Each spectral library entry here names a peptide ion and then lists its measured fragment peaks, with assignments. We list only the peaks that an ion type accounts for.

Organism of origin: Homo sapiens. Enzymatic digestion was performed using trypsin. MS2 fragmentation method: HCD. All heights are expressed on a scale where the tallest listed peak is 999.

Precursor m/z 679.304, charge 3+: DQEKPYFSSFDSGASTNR
120.081(729) [F immonium] 136.076(103) [Y immonium] 175.119(82) [y1] 216.098(96) [a2] 226.082(56) [b2-H2O]
244.093(330) [b2] 350.136(98) [int SFD] 373.137(151) [b3] 390.210(159) [y3] 437.170(90) [int SSFD]
477.240(621) [y4] 501.226(94) [b4] 532.744(99) [b9-H2O++] 548.280(325) [y5] 605.303(751) [y6]
673.303(104) [precursor-H2O+++] 692.331(920) [y7] 716.306(168) [b12++] 761.343(146) [b6] 807.364(999) [y8]
908.420(327) [b7] 954.439(119) [y9] 1082.477(169) [b9]
Probability correct: 0.99

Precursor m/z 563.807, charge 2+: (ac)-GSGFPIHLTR
110.072(56) [H immonium] 120.081(219) [F immonium] 169.062(125) [b2-H2O] 175.120(103) [y1] 183.150(66) [int PI-CO]
187.145(12) [int LT-CO] 211.145(34) [int PI] 215.141(16) [int LT] 216.099(14) [a3] 226.083(400) [b3-H2O]
244.094(367) [b3] 251.152(17) [int IH] 276.168(46) [y2] 348.204(30) [int PIH] 363.166(38) [a4]
368.728(260) [y6++] 389.252(92) [y3] 391.163(76) [b4] 442.267(31) [y7++] 488.217(13) [b5]
509.281(14) [y4-NH3] 526.312(239) [y4] 639.397(94) [y5] 719.429(45) [y6-NH3] 736.449(999) [y6]
883.520(52) [y7] 940.541(13) [y8]
Probability correct: 0.99

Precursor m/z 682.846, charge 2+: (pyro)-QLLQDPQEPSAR
175.120(165) [y1] 197.129(37) [a2] 216.099(47) [int QD-CO] 225.124(46) [b2] 226.119(125) [int PQ]
242.150(144) [int LQ] 244.093(208) [int QD] 246.156(39) [y2] 310.212(57) [a3] 333.189(23) [y3]
338.208(144) [b3] 355.161(161) [int PQE] 355.234(44) [int LLQ] 357.177(165) [int LQD] 413.214(19) [y4-NH3]
430.242(633) [y4] 559.285(97) [y5] 581.294(23) [b5] 670.319(24) [y6-NH3] 687.348(44) [y6]
767.370(41) [y7-NH3] 784.396(999) [y7] 899.424(245) [y8] 1010.456(52) [y9-NH3]
Probability correct: 0.99